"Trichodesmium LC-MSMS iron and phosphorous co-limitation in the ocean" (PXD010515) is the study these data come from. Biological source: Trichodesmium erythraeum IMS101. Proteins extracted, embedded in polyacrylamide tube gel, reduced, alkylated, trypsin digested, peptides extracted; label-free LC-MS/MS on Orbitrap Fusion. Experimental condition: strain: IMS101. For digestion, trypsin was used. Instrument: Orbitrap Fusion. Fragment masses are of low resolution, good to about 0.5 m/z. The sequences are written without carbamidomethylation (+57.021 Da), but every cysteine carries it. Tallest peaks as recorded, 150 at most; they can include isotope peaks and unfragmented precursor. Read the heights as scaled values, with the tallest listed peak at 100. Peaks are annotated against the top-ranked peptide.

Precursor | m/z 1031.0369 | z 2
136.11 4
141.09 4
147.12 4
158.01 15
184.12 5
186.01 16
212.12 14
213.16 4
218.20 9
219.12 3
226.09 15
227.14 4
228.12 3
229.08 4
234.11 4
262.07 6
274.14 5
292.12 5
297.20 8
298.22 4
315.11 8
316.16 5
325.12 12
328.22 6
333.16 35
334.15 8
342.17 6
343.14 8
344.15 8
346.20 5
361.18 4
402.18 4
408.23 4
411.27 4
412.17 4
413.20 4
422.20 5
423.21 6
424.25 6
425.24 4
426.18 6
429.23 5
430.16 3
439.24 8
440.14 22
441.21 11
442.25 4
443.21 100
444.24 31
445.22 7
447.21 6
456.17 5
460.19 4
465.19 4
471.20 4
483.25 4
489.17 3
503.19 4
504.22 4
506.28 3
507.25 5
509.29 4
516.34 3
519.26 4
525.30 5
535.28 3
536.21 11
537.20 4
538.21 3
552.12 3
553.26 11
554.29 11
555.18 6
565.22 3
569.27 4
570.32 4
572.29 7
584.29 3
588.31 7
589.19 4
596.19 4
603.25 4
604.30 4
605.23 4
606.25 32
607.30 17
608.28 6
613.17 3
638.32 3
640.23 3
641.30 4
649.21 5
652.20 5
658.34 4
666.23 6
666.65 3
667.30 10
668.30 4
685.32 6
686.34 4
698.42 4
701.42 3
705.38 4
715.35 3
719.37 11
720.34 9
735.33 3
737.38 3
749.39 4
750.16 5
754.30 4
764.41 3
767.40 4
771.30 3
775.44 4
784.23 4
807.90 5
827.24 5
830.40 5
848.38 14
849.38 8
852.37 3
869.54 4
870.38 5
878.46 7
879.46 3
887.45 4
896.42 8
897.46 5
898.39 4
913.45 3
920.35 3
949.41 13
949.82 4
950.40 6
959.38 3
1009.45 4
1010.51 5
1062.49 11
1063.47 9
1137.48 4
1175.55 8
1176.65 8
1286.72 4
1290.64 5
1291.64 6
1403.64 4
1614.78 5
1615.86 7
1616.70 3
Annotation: immonium Y 136.11 | y1 147.12 | a2 158.01 | b2 186.01 | y2 218.20 | b3-H2O 315.11 | b3 333.16 | y3 346.20 | y4-NH3 426.18 | y4 443.21 | y4 13C 444.24 | b4 447.21 | y5 606.25 | y5 13C 607.30 | b6-H2O 640.23 | b6-NH3 641.30 | b6 658.34 | y6 719.37 | b7-NH3 754.30 | b7 771.30 | y7-H2O 830.40 | y7 848.38 | y7 13C 849.38 | y8 949.41 | y9 1062.49 | y9 13C 1063.47 | y10 1175.55 | y11 1290.64 | y12 1403.64 | y14 1614.78
Matches: {"NAFNPNLDLLTEIYPQAK": "almost certain, 99%"}
Calculated monoisotopic mass: 2060.0579 Da
Taxon: Trichodesmium erythraeum
Measured neutral mass: 2060.059 Da